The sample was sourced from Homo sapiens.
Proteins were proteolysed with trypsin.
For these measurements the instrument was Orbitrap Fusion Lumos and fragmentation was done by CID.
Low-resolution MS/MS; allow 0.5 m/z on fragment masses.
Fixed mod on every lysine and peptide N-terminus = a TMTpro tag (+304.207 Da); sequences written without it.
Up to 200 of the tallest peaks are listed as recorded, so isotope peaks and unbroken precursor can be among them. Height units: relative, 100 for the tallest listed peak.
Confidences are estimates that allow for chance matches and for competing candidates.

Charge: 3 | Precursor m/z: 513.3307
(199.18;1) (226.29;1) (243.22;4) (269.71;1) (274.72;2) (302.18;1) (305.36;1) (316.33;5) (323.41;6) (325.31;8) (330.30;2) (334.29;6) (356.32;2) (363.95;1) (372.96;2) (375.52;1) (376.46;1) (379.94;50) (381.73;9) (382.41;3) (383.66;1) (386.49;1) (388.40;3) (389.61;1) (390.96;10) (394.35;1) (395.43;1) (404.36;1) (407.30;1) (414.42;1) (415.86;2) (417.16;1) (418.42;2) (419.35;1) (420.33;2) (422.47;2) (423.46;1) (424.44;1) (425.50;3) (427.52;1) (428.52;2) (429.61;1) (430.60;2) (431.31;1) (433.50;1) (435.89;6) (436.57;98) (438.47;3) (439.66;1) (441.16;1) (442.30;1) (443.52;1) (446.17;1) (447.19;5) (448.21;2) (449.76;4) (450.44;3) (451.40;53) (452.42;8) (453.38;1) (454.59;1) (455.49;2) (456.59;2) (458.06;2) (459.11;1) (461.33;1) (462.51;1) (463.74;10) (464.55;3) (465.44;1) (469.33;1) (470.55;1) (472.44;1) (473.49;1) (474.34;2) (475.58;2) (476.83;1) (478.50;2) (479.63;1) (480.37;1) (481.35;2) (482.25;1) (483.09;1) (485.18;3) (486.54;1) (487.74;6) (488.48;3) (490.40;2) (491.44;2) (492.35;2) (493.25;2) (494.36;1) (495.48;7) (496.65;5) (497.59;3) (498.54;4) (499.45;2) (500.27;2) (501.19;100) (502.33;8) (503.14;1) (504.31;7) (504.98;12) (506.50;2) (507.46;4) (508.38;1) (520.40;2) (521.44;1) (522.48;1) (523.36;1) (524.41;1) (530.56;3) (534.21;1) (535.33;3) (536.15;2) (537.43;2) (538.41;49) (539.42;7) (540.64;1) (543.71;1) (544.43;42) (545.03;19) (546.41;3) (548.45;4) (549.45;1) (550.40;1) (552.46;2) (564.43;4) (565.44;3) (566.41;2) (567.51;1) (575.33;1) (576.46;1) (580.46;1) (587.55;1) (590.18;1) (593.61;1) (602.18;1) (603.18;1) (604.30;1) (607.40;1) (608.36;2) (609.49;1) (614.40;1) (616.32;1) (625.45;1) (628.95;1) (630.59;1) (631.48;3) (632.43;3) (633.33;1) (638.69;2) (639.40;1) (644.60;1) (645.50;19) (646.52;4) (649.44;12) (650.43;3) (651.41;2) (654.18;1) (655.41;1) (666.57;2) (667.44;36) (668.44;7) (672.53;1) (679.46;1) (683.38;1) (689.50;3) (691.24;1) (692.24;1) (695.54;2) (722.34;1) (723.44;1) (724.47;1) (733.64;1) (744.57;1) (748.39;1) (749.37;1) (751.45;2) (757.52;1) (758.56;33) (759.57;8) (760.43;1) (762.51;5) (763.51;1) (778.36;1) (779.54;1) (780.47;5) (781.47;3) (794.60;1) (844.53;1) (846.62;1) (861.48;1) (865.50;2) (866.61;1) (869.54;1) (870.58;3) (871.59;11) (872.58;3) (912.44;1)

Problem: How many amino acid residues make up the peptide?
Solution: The peptide has 8 residues.

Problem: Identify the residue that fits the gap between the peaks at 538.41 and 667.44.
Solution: The separation is 129.03, consistent with glutamate (E) at residue mass 129.04.

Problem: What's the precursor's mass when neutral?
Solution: 1536.970 Da, from (m/z − 1.00728) × 3.

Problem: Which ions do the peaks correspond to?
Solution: b6 2+ 501.19, b5 2+ 436.57, y1 451.40, b4 2+ 379.94, y2 538.41, b7 2+ 544.43, y3 667.44, b4 758.56, b3 645.50, y3-H2O 649.44, b5 871.59, y4 2+ 390.96, y4-H2O 2+ 381.73, y1 isotope 452.42, b4 isotope 759.57, y2 isotope 539.42, y3 isotope 668.44, y4 780.47, b3 isotope 646.52, b5 isotope 872.58, b2 546.41, y4 isotope 781.47

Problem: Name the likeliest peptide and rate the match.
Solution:
  LQVLIESK	98%

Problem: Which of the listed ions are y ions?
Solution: y1, y2, y3 and y4.